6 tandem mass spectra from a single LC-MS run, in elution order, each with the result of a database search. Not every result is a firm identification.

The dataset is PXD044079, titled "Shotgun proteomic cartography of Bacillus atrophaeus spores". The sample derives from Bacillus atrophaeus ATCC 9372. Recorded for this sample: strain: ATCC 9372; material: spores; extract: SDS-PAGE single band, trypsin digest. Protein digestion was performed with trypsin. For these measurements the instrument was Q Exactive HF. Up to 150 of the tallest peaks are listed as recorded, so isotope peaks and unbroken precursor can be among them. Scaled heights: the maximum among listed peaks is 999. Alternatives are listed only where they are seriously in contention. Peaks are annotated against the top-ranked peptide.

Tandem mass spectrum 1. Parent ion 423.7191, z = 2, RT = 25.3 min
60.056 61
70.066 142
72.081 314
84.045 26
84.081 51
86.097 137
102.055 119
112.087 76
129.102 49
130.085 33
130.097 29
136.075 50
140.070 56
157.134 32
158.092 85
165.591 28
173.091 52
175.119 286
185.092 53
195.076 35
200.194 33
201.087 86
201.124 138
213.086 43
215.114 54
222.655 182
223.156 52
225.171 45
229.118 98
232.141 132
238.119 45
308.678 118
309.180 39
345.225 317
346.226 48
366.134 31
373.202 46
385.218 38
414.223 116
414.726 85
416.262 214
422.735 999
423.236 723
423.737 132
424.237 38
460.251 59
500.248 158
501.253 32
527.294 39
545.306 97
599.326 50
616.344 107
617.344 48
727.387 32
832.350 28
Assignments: 175.12 [y1], 232.14 [y2], 345.23 [y3], 416.26 [y4], 545.31 [y5], 616.34 [y6], 308.68 [y6++], 158.09 [y1-NH3], 215.11 [y2-NH3], 527.29 [y5-H2O], 213.09 [b2-H2O], 102.06 [a1], 173.09 [internal TA], 201.09 [internal AE], 84.05 [E-H2O immonium], 86.10 [L/I immonium], 112.09 [R-NH3 immonium], 309.18 [y6++ isotope], 346.23 [y3 isotope], 617.34 [y6 isotope]
Likeliest peptide: ETAEALGR
Probability correct: 0.99
PTMs: none
Backbone bonds with an ion: 6 of 7

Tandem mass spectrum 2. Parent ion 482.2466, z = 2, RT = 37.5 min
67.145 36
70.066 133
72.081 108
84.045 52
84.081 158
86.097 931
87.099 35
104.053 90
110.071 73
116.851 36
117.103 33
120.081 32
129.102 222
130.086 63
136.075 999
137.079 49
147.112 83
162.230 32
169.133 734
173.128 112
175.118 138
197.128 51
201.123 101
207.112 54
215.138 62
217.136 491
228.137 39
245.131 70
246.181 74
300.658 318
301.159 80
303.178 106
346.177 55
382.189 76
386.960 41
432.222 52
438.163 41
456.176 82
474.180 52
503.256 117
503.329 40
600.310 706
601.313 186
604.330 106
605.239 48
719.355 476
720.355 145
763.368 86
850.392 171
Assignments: 175.12 [y1], 303.18 [y2], 432.22 [y3], 503.26 [y4], 600.31 [y5], 300.66 [y5++], 763.37 [y6], 382.19 [y6++], 850.39 [y7], 201.12 [b2], 346.18 [b3-H2O], 173.13 [a2], 70.07 [P immonium], 84.05 [E-H2O immonium], 86.10 [L/I immonium], 136.08 [Y immonium], 87.10 [L/I immonium isotope], 137.08 [Y immonium isotope], 301.16 [y5++ isotope], 601.31 [y5 isotope]
Likeliest peptide: LSYPAEQR
Probability correct: 0.99
PTMs: none
Backbone bonds with an ion: 7 of 7

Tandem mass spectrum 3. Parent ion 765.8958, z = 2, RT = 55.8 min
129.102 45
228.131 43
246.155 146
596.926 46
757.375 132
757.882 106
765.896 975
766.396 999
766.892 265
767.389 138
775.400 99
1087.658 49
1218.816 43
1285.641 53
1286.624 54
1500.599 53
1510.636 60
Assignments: 246.16 [y2], 228.13 [b2], 775.40 [b6], 1285.64 [b10], 1286.62 [y10-NH3], 757.38 [p-NH3++], 765.90 [p++], 757.88 [p-NH3++ isotope], 766.40 [p++ isotope], 766.89 [p++ 2nd isotope], 767.39 [p++ 3rd isotope]
Likeliest peptide: INYLRDHLMEAR
Probability correct: 0.90
PTMs: none
Backbone bonds with an ion: 3 of 11

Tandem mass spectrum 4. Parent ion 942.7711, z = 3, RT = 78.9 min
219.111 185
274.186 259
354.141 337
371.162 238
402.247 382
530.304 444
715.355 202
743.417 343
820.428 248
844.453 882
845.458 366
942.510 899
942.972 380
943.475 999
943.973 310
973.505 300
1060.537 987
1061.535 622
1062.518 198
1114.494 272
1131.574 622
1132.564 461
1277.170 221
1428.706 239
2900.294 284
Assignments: 274.19 [y2], 402.25 [y3], 530.30 [y4], 743.42 [y6], 844.45 [y7], 973.51 [y8], 1060.54 [y9], 1131.57 [y10], 371.16 [b3], 1114.49 [b11], 354.14 [b3-NH3], 219.11 [internal FA], 845.46 [y7 isotope], 1061.54 [y9 isotope]
Likeliest peptide: QNQQSASGQGQFGTEFASETNVQQVR
Probability correct: 0.90
PTMs: none
Backbone bonds with an ion: 10 of 25

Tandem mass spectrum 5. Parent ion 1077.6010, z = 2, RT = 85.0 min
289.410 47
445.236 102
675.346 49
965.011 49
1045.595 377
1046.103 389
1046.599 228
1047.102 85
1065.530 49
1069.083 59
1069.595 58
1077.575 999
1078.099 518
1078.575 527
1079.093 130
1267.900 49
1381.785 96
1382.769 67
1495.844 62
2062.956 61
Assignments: 445.24 [y5], 1381.79 [y13], 1495.84 [y14], 1382.77 [b12], 1045.60 [p-CH4SO++], 1069.08 [p-NH3++], 1046.10 [p-CH4SO++ isotope], 1046.60 [p-CH4SO++ 2nd isotope], 1047.10 [p-CH4SO++ 3rd isotope]
Likeliest peptide: ILTM(+15.99)AINPDKIRDVIGPSGK
Probability correct: 0.60
Other possibilities: something unlisted 0.40

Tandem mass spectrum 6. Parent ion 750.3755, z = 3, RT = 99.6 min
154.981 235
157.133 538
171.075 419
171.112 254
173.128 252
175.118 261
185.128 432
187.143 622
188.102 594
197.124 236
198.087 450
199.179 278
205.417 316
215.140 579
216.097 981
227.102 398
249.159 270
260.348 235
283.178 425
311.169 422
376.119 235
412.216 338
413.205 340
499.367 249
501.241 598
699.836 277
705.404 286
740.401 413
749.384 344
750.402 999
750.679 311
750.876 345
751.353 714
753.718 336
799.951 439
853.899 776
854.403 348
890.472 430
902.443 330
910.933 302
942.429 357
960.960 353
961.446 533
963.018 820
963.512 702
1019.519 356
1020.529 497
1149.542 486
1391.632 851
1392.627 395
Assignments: 890.47 [y7], 1019.52 [y8], 1391.63 [y11], 853.90 [y14++], 960.96 [y16++], 216.10 [b2], 198.09 [b2-H2O], 311.17 [b3-H2O], 412.22 [b4-H2O], 413.21 [b4-NH3], 188.10 [a2], 854.40 [y14++ isotope], 1392.63 [y11 isotope]
Likeliest peptide: NTITISEVNEEEWATAWKK
Probability correct: 0.90
PTMs: none
Backbone bonds with an ion: 6 of 18